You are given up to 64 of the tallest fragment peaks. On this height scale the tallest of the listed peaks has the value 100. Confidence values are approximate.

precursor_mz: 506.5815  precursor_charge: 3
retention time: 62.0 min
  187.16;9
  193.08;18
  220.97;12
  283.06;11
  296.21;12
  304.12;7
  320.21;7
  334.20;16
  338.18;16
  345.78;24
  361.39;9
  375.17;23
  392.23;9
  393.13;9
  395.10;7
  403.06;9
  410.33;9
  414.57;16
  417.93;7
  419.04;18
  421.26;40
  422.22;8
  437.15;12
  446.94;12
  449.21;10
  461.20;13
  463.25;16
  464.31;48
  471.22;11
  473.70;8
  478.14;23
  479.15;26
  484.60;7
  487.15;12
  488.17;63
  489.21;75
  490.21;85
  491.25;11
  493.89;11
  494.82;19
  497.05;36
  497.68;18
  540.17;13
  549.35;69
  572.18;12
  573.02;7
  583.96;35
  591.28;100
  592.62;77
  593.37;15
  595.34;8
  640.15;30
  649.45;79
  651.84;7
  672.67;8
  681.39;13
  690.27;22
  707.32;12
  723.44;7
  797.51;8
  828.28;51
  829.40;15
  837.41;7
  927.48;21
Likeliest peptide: GYLSPYFVTDAER - secure, 99%
Modified residues: none
Chemical formula: C70H100N16O22
Mass error: +1.9 ppm
Share of listed intensity explained: 53%
Cleavages seen: 9 of 12
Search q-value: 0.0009
Peaks accounted for: y2 +ER = 304.12, y3 +A = 375.17, y4 +D = 490.21, y5 +T = 591.28, y5²⁺ = 296.21, y6 +V = 690.27, y6²⁺ = 345.78, y7 +F = 837.41, y9²⁺ +PY = 549.35, y10²⁺ +S = 592.62, y11²⁺ +L = 649.45, b3 +GYL = 334.20, b4 +S = 421.26, b6 +PY = 681.39, b7 +F = 828.28, b8 +V = 927.48, b8²⁺ = 464.31, b10²⁺ +TD = 572.18, a2 = 193.08, b4 iso1 = 422.22, y4 iso1 = 491.25, b7 iso1 = 829.40

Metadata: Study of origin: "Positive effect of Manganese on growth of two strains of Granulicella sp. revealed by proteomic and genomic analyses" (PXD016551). Taxonomy: Granulicella sp. Conditions of this sample: strain: WH15; genome: CP042596; material: cells (cytosolic protein extract); time: day 4 of growth; medium: PSYL5 medium. Proteolytic enzyme: trypsin. Spectra from LTQ Orbitrap Velos, fragmentation method CID. Fragments were measured at unit resolution, so match them within 0.5 m/z.